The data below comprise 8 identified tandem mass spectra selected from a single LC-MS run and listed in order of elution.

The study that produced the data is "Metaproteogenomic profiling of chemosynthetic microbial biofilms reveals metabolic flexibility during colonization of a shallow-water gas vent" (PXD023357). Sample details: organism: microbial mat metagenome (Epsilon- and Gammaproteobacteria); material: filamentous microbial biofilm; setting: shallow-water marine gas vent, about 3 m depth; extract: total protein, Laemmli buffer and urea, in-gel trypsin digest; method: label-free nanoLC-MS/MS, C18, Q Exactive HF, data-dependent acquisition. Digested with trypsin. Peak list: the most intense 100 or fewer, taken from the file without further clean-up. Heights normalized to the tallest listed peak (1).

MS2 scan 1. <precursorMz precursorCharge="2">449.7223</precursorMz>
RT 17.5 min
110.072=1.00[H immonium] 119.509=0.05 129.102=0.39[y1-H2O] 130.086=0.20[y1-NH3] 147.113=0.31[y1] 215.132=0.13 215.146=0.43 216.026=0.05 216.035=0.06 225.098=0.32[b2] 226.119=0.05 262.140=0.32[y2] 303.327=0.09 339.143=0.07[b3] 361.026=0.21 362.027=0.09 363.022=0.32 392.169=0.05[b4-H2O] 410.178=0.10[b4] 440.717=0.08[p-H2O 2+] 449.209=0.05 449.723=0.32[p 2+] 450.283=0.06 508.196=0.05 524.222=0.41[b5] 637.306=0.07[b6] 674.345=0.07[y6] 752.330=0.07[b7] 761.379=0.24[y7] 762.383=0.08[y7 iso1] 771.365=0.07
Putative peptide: HSNANIDK [99%]

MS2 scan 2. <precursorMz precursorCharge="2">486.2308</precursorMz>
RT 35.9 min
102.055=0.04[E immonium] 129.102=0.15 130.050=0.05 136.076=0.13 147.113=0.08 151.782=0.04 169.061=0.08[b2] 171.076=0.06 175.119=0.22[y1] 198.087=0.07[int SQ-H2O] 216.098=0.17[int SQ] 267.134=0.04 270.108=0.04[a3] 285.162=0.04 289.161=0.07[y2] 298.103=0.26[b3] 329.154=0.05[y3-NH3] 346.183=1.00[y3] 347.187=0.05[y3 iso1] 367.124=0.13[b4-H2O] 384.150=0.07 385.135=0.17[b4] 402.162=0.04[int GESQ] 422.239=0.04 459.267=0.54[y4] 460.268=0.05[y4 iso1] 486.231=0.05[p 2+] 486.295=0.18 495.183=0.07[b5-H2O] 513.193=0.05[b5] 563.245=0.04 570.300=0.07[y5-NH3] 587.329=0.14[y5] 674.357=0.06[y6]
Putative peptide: [Gln->pyro-Glu]-QGESQIGNR [99%]

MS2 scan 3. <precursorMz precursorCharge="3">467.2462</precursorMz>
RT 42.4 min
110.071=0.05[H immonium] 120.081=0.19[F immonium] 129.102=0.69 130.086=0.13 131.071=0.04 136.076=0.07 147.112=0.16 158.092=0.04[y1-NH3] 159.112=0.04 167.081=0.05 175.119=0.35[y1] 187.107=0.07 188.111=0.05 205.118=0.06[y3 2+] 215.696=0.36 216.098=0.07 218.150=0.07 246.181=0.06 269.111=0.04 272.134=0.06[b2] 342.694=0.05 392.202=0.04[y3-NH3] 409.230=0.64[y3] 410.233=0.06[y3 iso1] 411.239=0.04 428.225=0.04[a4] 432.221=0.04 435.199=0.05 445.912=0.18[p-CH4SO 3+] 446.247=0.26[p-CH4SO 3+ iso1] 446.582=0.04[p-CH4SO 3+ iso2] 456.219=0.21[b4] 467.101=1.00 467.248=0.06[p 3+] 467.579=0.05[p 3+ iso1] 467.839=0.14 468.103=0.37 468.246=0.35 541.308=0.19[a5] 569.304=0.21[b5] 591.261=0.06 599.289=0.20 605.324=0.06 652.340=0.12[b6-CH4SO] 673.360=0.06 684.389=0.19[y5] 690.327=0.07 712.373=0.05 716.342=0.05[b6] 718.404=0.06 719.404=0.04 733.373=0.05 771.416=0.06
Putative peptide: RDPSIM[Oxidation]FKPHR [98%]

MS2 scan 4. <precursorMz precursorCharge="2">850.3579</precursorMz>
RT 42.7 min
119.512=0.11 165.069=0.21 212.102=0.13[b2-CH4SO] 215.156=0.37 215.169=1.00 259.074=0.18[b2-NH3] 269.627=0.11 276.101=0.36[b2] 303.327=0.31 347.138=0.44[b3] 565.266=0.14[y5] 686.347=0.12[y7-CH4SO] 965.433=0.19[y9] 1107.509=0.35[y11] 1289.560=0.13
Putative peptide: M[Oxidation]QAMDAATNNAGDM[Oxidation]VK [90%]

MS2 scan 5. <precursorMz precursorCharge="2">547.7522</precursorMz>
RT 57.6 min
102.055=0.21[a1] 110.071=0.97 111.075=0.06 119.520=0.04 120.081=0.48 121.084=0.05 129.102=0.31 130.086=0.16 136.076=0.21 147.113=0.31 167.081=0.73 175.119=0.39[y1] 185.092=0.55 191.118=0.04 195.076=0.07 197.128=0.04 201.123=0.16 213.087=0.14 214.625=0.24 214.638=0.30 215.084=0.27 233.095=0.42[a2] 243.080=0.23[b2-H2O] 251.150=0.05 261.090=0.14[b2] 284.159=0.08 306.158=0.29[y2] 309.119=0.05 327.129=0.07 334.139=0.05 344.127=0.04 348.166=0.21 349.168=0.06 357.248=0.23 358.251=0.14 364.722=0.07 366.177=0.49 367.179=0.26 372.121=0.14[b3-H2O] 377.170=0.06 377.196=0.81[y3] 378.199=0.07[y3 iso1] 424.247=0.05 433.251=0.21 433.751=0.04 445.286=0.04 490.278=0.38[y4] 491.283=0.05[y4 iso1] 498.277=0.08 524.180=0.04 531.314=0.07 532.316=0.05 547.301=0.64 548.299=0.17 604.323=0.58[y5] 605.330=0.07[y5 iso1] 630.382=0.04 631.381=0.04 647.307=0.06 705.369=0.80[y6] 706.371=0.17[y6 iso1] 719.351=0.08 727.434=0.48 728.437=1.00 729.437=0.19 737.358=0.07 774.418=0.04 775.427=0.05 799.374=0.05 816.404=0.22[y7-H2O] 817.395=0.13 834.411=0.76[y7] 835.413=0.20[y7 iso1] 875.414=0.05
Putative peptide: EMETNIAMR [99%]

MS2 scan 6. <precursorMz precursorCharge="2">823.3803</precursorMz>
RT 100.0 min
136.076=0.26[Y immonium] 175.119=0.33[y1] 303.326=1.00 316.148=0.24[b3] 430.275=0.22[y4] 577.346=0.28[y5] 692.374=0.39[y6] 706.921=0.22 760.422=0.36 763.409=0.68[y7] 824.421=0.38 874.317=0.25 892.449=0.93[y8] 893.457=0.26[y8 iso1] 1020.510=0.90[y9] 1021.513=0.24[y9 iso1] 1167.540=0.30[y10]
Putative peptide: ISDYM[Oxidation]QEADFAIAR [99%]

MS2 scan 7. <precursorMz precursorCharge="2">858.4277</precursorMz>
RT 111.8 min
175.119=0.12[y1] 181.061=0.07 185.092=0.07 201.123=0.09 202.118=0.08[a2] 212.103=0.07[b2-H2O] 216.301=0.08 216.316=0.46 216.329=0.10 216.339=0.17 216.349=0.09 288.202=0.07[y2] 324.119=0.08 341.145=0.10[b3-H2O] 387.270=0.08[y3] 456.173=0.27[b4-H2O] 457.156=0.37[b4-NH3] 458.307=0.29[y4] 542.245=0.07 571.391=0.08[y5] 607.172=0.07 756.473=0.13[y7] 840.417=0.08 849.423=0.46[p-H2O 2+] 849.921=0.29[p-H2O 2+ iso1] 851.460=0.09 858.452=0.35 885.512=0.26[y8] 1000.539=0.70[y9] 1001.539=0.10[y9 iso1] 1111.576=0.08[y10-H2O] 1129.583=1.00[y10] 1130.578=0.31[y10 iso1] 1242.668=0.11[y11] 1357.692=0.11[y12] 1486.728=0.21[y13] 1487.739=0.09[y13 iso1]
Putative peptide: QTEDIEDENALAVIR [99%]

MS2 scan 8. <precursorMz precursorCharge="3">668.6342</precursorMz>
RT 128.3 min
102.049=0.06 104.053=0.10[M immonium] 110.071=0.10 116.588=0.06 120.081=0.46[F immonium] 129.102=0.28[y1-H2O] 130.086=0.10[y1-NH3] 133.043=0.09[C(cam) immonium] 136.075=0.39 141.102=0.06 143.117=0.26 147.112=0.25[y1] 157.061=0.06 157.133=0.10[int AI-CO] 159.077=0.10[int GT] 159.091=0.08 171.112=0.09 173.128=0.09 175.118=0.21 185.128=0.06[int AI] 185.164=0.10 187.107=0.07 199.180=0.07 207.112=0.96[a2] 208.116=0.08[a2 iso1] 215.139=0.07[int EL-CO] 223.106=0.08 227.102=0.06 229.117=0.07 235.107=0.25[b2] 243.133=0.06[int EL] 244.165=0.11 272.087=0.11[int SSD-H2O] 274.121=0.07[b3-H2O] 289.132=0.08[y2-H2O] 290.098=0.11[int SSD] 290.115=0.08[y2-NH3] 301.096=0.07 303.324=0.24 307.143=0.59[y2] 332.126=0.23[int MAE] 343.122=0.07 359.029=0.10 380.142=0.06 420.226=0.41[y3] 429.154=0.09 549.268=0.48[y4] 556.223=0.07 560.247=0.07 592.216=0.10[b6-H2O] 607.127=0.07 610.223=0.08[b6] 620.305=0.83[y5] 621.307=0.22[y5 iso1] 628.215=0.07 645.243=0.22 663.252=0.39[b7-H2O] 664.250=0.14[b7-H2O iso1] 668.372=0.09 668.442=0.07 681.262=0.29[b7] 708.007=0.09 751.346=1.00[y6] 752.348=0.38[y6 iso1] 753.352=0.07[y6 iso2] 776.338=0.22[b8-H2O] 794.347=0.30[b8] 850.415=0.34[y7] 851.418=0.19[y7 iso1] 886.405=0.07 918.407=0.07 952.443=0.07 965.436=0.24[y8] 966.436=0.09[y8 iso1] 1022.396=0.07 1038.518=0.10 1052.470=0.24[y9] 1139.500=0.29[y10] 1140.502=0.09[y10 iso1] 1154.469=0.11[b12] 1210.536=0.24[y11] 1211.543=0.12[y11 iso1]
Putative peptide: SFGC[Carbamidomethyl]GTAIASSDVMAELC[Carbamidomethyl]K [99%]